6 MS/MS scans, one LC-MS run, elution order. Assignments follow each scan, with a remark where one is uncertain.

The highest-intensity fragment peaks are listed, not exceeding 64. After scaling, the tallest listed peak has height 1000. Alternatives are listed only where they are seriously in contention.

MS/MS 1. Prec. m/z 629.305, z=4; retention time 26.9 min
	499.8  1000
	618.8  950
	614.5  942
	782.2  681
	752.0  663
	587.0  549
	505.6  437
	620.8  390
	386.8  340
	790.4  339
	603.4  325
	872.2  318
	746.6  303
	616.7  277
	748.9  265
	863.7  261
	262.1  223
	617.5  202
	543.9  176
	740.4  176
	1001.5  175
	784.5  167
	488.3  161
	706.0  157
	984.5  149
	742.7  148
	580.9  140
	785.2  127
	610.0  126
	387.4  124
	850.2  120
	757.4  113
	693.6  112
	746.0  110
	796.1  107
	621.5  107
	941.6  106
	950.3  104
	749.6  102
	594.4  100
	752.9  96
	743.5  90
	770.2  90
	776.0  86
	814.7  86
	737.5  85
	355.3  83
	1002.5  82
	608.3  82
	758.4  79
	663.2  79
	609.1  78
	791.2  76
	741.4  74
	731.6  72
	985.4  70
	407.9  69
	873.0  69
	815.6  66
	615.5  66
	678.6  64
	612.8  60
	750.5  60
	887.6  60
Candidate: [+43.0058]-QVEKNDEDQKIEQDGVKPEDK
Estimated confidence: 70%
Identified fragments: 782.2: y20^3 | 752.0: b19^3 | 587.0: y15^3 | 505.6: y13^3 | 386.8: y7^2 | 790.4: b20^3 | 872.2: b14^2 | 262.1: y2 | 740.4: b6-NH3 | 1001.5: b8 | 488.3: y4 | 706.0: y18^3 | 984.5: b8-NH3 | 757.4: b6 or y13^2 | 693.6: y12^2 | 950.3: b16^2 | 814.7: b13^2 | 1002.5: b8 isotope | 663.2: y17^3 | 985.4: b8-NH3 isotope | 887.6: y8

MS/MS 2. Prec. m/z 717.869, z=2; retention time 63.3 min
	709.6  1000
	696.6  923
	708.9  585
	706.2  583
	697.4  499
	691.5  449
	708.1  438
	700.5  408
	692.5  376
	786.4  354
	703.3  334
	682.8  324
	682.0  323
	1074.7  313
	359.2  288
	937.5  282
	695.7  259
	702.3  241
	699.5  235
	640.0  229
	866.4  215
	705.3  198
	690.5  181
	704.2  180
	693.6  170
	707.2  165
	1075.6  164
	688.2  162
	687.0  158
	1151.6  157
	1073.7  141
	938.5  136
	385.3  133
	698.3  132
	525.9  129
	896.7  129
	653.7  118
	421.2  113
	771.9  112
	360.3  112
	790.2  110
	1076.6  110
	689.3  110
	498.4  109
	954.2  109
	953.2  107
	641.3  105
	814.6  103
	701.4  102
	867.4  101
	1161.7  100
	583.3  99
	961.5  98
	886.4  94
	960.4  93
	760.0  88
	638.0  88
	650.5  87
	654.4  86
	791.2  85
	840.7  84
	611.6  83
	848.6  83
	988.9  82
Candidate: [+43.0058]-ILDIAC[+57.0215]WVHHK
Estimated confidence: 85%
Identified fragments: 708.9: p-H2O^2 | 706.2: y5 | 937.5: y7 | 640.0: y10^2 | 866.4: y6 | 707.2: y5 isotope | 1151.6: b9 | 938.5: y7 isotope | 385.3: b3 | 525.9: y8^2 | 421.2: y3 | 498.4: b4 | 867.4: y6 isotope | 583.3: y9^2

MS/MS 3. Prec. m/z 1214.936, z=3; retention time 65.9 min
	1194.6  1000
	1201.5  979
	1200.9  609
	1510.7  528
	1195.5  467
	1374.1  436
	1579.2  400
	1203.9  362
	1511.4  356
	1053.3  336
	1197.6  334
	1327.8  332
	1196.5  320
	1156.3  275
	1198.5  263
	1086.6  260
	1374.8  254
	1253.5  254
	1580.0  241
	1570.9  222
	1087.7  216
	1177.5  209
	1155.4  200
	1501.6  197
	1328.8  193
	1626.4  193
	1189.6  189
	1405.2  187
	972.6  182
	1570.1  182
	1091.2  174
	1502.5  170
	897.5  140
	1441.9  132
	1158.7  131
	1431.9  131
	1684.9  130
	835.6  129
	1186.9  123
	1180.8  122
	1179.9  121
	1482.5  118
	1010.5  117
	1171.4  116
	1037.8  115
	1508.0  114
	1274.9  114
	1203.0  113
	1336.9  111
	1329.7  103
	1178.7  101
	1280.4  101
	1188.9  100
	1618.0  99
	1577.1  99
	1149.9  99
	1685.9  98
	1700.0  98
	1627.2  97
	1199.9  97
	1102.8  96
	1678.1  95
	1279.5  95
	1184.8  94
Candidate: [+43.0058]-AC[+57.0215]VIHGTDLKDFTSEQIDEILQNHTEIVFAR
Estimated confidence: 30%
Identified fragments: 1510.7: y26^2 or b26-H2O^2 | 1374.1: y23^2 | 1579.2: y27^2 | 1053.3: y27^3 | 1327.8: y11 | 1086.6: y9 | 1253.5: b11 or y21^2 | 1087.7: y9 isotope | 1328.8: y11 isotope | 972.6: y8 | 897.5: b8 | 1158.7: b20^2 | 1684.9: y14 or y29^2 | 835.6: y7 | 1010.5: b9 | 1037.8: b18^2

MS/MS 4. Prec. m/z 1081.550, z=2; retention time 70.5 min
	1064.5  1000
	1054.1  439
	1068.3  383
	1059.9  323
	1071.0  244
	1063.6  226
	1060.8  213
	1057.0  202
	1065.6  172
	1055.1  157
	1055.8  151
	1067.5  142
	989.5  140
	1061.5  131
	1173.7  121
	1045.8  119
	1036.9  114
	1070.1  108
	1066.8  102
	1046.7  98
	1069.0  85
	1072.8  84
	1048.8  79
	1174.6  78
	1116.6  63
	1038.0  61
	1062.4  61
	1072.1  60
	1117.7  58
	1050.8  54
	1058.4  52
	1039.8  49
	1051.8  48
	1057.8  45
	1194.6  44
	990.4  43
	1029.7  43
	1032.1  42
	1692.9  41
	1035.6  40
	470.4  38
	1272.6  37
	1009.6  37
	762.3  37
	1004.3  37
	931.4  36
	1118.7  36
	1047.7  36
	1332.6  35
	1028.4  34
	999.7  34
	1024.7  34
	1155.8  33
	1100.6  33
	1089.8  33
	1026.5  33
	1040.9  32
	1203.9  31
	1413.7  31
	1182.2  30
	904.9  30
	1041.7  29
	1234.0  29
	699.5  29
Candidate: [+43.0058]-AIEIYEQVGANTMDNPLLK
Estimated confidence: 40%
Identified fragments: 989.5: b8 | 1173.7: y11 | 1072.8: p-H2O^2 | 1174.6: y11 isotope | 1116.6: y10 | 990.4: b8 isotope | 1029.7: b9-NH3 | 470.4: y4 | 762.3: b6 | 931.4: y8 | 1332.6: b12 | 1024.7: y18^2 | 1155.8: y11-H2O | 1100.6: b10-NH3 | 699.5: y6

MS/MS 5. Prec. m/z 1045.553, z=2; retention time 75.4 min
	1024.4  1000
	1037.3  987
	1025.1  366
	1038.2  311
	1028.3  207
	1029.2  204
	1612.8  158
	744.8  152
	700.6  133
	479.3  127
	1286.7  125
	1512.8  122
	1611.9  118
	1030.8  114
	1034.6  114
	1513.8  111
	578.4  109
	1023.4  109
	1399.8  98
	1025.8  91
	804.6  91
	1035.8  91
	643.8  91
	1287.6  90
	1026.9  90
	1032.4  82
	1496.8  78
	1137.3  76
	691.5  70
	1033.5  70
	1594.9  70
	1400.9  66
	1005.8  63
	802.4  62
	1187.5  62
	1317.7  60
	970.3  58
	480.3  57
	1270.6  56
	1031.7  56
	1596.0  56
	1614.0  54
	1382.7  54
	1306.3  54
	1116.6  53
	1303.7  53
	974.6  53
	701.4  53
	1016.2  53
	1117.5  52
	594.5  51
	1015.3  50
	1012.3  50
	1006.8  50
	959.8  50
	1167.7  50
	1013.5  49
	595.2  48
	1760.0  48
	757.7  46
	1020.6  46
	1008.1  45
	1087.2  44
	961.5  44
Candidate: no confident match

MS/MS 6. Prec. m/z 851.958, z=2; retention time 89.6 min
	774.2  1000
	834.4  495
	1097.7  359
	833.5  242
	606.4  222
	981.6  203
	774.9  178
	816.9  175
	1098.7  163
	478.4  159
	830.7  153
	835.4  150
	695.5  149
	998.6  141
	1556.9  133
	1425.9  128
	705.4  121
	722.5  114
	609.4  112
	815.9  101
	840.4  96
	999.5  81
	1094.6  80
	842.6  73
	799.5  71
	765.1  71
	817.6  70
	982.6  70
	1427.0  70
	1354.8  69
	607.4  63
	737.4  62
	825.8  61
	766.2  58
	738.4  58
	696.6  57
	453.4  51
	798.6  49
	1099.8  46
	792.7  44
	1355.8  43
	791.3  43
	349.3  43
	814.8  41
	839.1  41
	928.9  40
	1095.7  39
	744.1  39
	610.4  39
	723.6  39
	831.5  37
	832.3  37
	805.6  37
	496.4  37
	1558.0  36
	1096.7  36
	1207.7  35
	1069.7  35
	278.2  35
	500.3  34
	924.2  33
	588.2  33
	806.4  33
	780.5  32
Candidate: [+43.0058]-LPLEILEFVQEAMK
Estimated confidence: 90%
Identified fragments: 774.2: y13^2 | 1097.7: b9 | 833.5: b7-H2O | 606.4: y5 | 981.6: y8 | 1098.7: b9 isotope | 478.4: y4 or b4-H2O | 998.6: b8 | 1556.9: b13 | 1425.9: b12 | 705.4: y6 | 722.5: b6 | 609.4: b5 | 999.5: b8 isotope | 1094.6: y9 | 982.6: y8 isotope | 1427.0: b12 isotope | 1354.8: b11 | 607.4: y5 isotope | 1355.8: b11 isotope | 1095.7: y9 isotope | 610.4: b5 isotope | 723.6: b6 isotope | 496.4: b4 | 1558.0: b13 isotope | 1069.7: a9 | 278.2: y2

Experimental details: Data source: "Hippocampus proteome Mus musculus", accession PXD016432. Source organism: Mus musculus. Proteolysis was carried out with trypsin. Setup: Orbitrap Fusion ETD, CID. Low-resolution MS/MS; allow 0.5 m/z on fragment masses.